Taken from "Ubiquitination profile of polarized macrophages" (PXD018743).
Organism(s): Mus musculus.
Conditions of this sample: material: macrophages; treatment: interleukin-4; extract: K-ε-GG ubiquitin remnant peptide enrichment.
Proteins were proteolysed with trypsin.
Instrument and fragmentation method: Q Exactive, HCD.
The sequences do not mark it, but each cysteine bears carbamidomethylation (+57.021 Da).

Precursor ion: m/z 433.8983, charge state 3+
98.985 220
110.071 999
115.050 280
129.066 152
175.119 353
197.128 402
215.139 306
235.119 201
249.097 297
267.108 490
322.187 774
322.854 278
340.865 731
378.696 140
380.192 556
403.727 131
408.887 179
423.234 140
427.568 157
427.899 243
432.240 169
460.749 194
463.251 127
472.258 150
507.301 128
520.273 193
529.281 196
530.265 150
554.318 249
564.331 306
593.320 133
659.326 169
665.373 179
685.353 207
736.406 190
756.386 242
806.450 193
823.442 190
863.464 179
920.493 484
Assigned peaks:
ion	m/z
y1	175.119
y2	322.187
y3	564.331
y4	665.373
y5	736.406
y6	823.442
y7	920.493
y7^2	460.749
y8^2	529.281
b3	380.192
y8-H2O^2	520.273
a2	215.139
precursor-H2O^3	427.899
internal-HP	235.119
internal-EH-H2O	249.097
internal-EH	267.108
H immonium	110.071
Call: LEHPSATK[+114.0429]FR
Match confidence: 0.99
PTMs: a diglycine remnant of ubiquitin on K8
Theoretical neutral mass: 1298.6731 Da
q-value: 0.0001
Source protein: WD repeat-containing protein 26 (Wdr26, Q8C6G8)
Neutral mass: 1298.673 Da
Residues whose order the peaks leave open: L1-E2